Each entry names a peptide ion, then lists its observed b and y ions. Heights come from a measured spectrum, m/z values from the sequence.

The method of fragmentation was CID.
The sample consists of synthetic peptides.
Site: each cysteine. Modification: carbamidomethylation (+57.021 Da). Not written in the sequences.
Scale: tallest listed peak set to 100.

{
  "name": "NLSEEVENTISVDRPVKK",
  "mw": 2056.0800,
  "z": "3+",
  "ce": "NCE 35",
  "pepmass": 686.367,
  "mzs": [228.134, 573.251, 672.320, 693.391, 742.925, 807.446, 871.968, 915.405],
  "intensities": [4, 1, 1, 2, 6, 9, 18, 100],
  "ion": ["b2", "b5", "b6", "y12++", "y13++", "y14++", "y15++", "b8"]
}

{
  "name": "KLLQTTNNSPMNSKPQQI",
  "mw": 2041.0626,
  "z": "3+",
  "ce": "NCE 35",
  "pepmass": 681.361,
  "mzs": [242.186, 260.160, 343.216, 355.270, 400.237, 407.725, 457.259, 473.245, 483.329, 485.272, 500.775, 521.771, 549.301, 565.287, 584.377, 613.367, 614.821, 622.309, 671.843, 685.424, 700.399, 715.359, 729.854, 779.406, 780.378, 799.467, 814.442, 827.933, 844.407, 891.962, 900.949, 913.510, 945.482, 955.991, 957.491, 1000.542, 1042.535, 1129.567, 1228.635],
  "intensities": [7, 5, 4, 9, 2, 3, 9, 2, 21, 41, 81, 100, 12, 18, 8, 20, 23, 8, 33, 2, 21, 27, 5, 67, 20, 8, 40, 6, 12, 59, 4, 18, 11, 62, 18, 75, 56, 2, 3],
  "ion": ["b2", "y2", "b6++", "b3", "b7++", "y7++", "b8++", "y8++", "b4", "y4", "b9++", "y9++", "b10++", "y10++", "b5", "y5", "b11++", "y11++", "b12++", "b6", "y6", "b13++", "y13++", "b14++", "y14++", "b7", "y7", "b15++", "y15++", "b16++", "y16++", "b8", "y8", "b17++", "y17++", "b9", "y9", "y10", "b11"]
}

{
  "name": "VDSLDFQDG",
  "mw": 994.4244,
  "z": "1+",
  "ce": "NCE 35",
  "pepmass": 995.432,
  "mzs": [319.125, 415.219, 466.193, 530.246, 581.220, 677.314, 694.304, 781.336, 805.373, 920.400],
  "intensities": [3, 2, 12, 14, 10, 48, 12, 18, 79, 100],
  "ion": ["y3", "b4", "y4", "b5", "y5", "b6", "y6", "y7", "b7", "b8"]
}

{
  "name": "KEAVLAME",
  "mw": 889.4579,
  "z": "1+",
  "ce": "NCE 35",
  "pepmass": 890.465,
  "mzs": [258.145, 329.182, 350.138, 428.250, 463.222, 541.334, 562.291, 612.372, 633.328, 743.412, 762.370],
  "intensities": [2, 4, 1, 9, 2, 26, 2, 45, 2, 100, 3],
  "ion": ["b2", "b3", "y3", "b4", "y4", "b5", "y5", "b6", "y6", "b7", "y7"]
}

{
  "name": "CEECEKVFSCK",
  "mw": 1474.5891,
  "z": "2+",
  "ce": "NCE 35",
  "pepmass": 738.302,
  "mzs": [290.081, 307.143, 394.175, 419.123, 541.244, 593.765, 640.312, 708.196, 768.407, 897.450, 935.360, 1057.480, 1082.428, 1169.460, 1186.523],
  "intensities": [33, 56, 44, 33, 100, 33, 44, 33, 33, 22, 44, 33, 33, 22, 44],
  "ion": ["b2", "y2", "y3", "b3", "y4", "y9++", "y5", "b5", "y6", "y7", "b7", "y8", "b8", "b9", "y9"]
}

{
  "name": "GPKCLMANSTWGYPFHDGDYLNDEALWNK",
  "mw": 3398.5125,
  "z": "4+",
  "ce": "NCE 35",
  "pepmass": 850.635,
  "mzs": [261.156, 436.710, 443.207, 447.235, 480.225, 495.238, 530.749, 551.780, 556.291, 560.319, 616.617, 623.789, 631.356, 633.312, 645.295, 652.300, 687.332, 690.825, 699.650, 712.309, 718.657, 719.336, 733.831, 758.369, 760.399, 766.663, 776.849, 780.683, 782.358, 804.358, 814.366, 842.372, 843.377, 872.412, 875.426, 880.714, 881.391, 905.070, 918.913, 923.728, 924.421, 947.407, 948.750, 959.444, 967.439, 985.102, 986.445, 989.469, 1010.446, 1039.788, 1047.129, 1048.971, 1060.491, 1067.959, 1077.482, 1082.487, 1102.553, 1149.491, 1170.521, 1206.033, 1221.045, 1246.571, 1263.054, 1264.561, 1265.616, 1303.592, 1321.583, 1357.101, 1420.608, 1477.150],
  "intensities": [3, 1, 1, 12, 2, 3, 7, 3, 4, 9, 2, 12, 12, 3, 2, 3, 6, 2, 2, 4, 1, 3, 9, 7, 13, 10, 3, 18, 4, 15, 8, 57, 1, 4, 16, 6, 8, 3, 5, 5, 10, 15, 5, 7, 33, 13, 18, 29, 1, 3, 24, 27, 11, 16, 100, 1, 4, 27, 59, 15, 12, 3, 2, 3, 7, 2, 3, 1, 2, 2],
  "ion": ["y2", "b8++", "b4", "y3", "b9++", "y8++", "b10++", "y9++", "b5", "y4", "b16+++", "b11++", "y5", "y10++", "y16+++", "b12++", "b6", "y11++", "y17+++", "b19+++", "y18+++", "y12++", "b13++", "b7", "y6", "b20+++", "y13++", "y19+++", "b14++", "b21+++", "y20+++", "b22+++", "y21+++", "b8", "y7", "b23+++", "y22+++", "y23+++", "y15++", "b24+++", "b16++", "b25+++", "y24+++", "b9", "y16++", "b26+++", "y25+++", "y8", "b18++", "y26+++", "b27+++", "y17++", "b10", "b19++", "y18++", "y27+++", "y9", "b20++", "y19++", "b21++", "y20++", "b11", "b22++", "y21++", "y10", "b12", "y22++", "y23++", "b25++", "b26++"]
}

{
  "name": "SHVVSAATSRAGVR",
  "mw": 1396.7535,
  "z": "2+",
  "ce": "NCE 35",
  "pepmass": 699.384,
  "mzs": [225.098, 324.167, 326.674, 331.209, 377.198, 402.246, 423.235, 444.754, 488.270, 498.765, 510.267, 534.283, 537.804, 558.347, 562.794, 581.304, 612.328, 645.379, 652.341, 746.427, 753.389, 817.464, 840.421, 888.501, 975.533, 996.522, 1067.559, 1074.601, 1124.581, 1223.649],
  "intensities": [4, 100, 2, 9, 2, 33, 46, 7, 13, 2, 20, 2, 30, 7, 41, 26, 30, 13, 41, 13, 9, 15, 2, 20, 54, 26, 9, 17, 7, 91],
  "ion": ["b2", "b3", "b7++", "y3", "b8++", "y4", "b4", "y9++", "y10++", "b10++", "b5", "b11++", "y11++", "y5", "b12++", "b6", "b13++", "y6", "b7", "y7", "b8", "y8", "b9", "y9", "y10", "b10", "b11", "y11", "b12", "b13"]
}